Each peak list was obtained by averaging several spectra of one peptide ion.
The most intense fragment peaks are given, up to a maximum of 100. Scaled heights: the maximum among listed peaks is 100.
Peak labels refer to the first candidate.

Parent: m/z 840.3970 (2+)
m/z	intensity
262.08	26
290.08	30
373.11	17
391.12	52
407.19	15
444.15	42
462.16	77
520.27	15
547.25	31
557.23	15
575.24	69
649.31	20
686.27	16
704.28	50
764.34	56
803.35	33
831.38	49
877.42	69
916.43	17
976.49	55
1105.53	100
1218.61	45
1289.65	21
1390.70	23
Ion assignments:
* 407.19 = y3+
* 520.27 = y4+
* 649.31 = y5+
* 764.34 = y6+
* 877.42 = y7+
* 976.49 = y8+
* 1105.53 = y9+
* 1218.61 = y10+
* 1289.65 = y11+
* 1390.70 = y12+
* 290.08 = b2+
* 391.12 = b3+
* 462.16 = b4+
* 575.24 = b5+
* 704.28 = b6+
* 803.35 = b7+
* 916.43 = b8+
* 373.11 = b3-H2O+
* 444.15 = b4-H2O+
* 557.23 = b5-H2O+
* 686.27 = b6-H2O+
* 262.08 = a2+
* 547.25 = a5+
* 831.38 = precursor-H2O++
Possible identities: {"C[Carbamidomethyl]ETAIEVLDELMEK": "99%"}
Molecular formula: C70H118N16O27S2; Intensity explained: 100%; Bonds covered: 10 of 13; Residues the ladder does not order: C1-E2, M12-K14

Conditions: The specimen is from Zea mays. Fragmentation type: CID.